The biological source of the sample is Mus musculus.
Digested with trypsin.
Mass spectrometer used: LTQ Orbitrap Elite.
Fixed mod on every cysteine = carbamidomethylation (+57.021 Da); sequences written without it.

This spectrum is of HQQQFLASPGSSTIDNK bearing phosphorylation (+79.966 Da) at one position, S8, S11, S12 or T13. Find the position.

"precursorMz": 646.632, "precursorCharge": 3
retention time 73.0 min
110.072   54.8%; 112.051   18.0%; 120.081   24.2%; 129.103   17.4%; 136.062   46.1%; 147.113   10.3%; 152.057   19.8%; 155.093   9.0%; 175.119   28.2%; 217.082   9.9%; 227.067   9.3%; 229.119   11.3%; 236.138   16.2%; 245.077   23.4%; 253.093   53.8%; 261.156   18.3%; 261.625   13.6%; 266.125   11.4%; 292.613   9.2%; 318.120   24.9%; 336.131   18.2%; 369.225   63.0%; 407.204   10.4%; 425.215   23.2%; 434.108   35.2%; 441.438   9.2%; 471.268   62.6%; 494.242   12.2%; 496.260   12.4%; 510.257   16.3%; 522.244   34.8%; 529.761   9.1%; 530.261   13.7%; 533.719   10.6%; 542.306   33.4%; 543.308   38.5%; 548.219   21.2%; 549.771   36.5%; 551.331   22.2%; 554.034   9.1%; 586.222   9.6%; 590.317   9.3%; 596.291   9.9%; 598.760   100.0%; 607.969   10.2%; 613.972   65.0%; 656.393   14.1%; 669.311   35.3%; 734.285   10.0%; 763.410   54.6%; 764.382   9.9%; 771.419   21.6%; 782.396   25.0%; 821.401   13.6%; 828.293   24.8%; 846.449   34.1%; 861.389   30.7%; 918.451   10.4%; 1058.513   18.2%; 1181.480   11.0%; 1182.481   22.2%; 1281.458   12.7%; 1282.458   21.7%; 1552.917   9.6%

Fits S8, not S11: y8 at 821.401 and y9 at 918.451. Supporting ion data: y8 at 821.401 and y9 at 918.451. Fit: S8, not S12. It is S8, and not T13, that fits y5 at 590.317, y8 at 821.401 and y9 at 918.451. The site is S8: HQQQFLAS[Phospho]PGSSTIDNK.

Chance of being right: 0.99
Interpreted peaks: imm. H 110.072, imm. F 120.081, y1-H2O 129.103, y1 147.113, y2 261.156, b4^2+ 261.625, b2 266.125, y10-H3PO4^2+ 494.242, b9-H3PO4^2+ 510.257, b4 522.244, y11-H3PO4^2+ 529.761, y5 590.317, prec-H3PO4^3+ 613.972, b5 669.311, y7 764.382, b6 782.396, y8 821.401, y9 918.451, y11-H3PO4 1058.513